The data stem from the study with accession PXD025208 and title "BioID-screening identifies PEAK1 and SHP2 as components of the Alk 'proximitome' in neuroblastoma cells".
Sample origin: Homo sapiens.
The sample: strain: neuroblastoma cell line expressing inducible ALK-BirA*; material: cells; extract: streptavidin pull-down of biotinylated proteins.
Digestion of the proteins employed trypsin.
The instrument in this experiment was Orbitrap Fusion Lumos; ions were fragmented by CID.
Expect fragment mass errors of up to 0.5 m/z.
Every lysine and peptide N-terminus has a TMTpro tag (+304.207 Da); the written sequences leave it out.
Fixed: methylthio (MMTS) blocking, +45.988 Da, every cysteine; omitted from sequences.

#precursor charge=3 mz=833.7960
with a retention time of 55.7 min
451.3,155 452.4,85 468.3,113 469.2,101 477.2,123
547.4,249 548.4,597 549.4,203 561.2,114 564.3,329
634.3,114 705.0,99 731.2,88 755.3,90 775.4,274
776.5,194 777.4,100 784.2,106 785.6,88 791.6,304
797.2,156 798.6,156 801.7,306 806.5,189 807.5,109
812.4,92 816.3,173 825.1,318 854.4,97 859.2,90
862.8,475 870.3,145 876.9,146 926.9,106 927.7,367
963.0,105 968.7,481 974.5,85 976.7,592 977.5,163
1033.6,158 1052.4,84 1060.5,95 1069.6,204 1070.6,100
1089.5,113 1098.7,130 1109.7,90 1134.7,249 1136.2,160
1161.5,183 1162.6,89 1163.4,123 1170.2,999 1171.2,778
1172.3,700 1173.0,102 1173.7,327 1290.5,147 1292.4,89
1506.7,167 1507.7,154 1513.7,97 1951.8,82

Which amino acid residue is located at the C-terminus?
Lysine, i.e. K.

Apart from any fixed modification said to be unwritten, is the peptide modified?
None.

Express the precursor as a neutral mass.
The expression (m/z − 1.00728) × 3 evaluates to 2498.366 Da.

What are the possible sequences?
GSDALRPPVPQGEDEVPK
P(correct): 99%

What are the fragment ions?
548.4 -> y_2, 976.7 -> b_16²⁺, 968.7 -> y_15²⁺, 862.8 -> b_14²⁺, 564.3 -> b_3, 1069.6 -> y_17²⁺, 549.4 -> y_2 M+1, 798.6 -> y_12²⁺, 451.3 -> y_1, 876.9 -> y_13²⁺, 1098.7 -> b_8, 926.9 -> b_15²⁺, 1060.5 -> y_7-NH3 or y_17-H2O²⁺